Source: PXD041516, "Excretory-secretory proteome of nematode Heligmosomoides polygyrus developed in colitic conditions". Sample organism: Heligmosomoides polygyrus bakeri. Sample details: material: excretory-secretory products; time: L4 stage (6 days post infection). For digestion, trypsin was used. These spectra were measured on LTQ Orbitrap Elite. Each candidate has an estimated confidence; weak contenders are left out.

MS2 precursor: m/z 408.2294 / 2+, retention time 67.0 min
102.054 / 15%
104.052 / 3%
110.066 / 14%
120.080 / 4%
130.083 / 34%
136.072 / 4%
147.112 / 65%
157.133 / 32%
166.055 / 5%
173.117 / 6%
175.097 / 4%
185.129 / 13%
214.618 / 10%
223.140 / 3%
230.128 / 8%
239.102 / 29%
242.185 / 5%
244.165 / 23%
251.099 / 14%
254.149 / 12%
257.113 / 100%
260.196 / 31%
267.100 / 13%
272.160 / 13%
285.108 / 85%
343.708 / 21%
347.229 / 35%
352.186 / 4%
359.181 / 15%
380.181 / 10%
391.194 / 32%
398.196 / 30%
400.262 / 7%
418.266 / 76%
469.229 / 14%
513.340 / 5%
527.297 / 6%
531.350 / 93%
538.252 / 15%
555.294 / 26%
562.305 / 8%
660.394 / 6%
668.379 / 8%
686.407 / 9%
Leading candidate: [Delta:H(2)C(2)]-EELASLK
Conf.: leaning
Could also be: [Delta:H(2)C(2)]-EELASIK [doubtful]
These differ only by I and L, which have the same mass.
Precursor neutral mass: 814.444 Da
Identified fragments (best match): 102.054 = Imm-E, 147.112 = y(1)+, 157.133 = int LA-CO, 185.129 = int LA, 242.185 = y(2)-H2O+, 254.149 = int LAS-H2O, 257.113 = a(2)+, 260.196 = y(2)+, 267.100 = b(2)-H2O+, 272.160 = int LAS, 285.108 = b(2)+, 347.229 = y(3)+, 380.181 = b(3)-H2O+, 398.196 = b(3)+, 418.266 = y(4)+, 469.229 = b(4)+, 513.340 = y(5)-H2O+, 531.350 = y(5)+, 538.252 = b(5)-H2O+, 660.394 = y(6)+